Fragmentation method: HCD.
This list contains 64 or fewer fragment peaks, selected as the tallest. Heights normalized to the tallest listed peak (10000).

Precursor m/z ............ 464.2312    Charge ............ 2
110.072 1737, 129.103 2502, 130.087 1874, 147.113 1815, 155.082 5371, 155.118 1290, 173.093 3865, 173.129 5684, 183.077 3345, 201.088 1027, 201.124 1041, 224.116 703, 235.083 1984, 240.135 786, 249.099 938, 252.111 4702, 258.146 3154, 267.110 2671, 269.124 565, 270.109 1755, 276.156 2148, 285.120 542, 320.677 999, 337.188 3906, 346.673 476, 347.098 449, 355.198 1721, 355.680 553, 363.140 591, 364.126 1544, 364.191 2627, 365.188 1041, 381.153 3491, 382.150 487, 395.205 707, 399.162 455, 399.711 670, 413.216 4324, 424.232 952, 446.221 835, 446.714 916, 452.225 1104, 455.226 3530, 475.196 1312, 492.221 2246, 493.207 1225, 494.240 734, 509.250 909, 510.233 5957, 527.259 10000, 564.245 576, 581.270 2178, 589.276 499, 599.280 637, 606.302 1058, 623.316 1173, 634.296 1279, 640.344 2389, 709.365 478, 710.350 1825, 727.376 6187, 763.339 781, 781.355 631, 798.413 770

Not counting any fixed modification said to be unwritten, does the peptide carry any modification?
The answer is no.

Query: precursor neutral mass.
A neutral mass of 926.448 Da follows from (m/z − 1.00728) × 2.

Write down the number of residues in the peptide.
It has 8 residues.

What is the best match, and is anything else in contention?
EASINHEK - 99%

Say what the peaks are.
ion	m/z
Imm-H	110.072
y1-H2O	129.103
y1-NH3	130.087
y1	147.113
a2	173.093
internal-SI-CO	173.129
b2-H2O	183.077
b2	201.088
internal-SI	201.124
internal-NH-CO	224.116
internal-HE-H2O	249.099
internal-NH	252.111
y2-H2O	258.146
internal-HE	267.110
b3-H2O	270.109
y2	276.156
y5 2+	320.677
y6-NH3 2+	355.680
internal-NHE-H2O	363.140
y6 2+	364.191
internal-NHE	381.153
y3-H2O	395.205
y7 2+	399.711
y3	413.216
internal-SINH	452.225
parent-H2O 2+	455.226
internal-INHE	494.240
y4-H2O	509.250
y4-NH3	510.233
y4	527.259
y5-NH3	623.316
b6-H2O	634.296
y5	640.344
y6-H2O	709.365
y6-NH3	710.350
y6	727.376
b7-H2O	763.339
b7	781.355
y7	798.413

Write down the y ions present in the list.
y1, y2, y3, y4, y5, y6 and y7.

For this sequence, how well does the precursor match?
The computed m/z is 464.2302; the error is therefore +2.2 ppm.

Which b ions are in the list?
b2 and b7.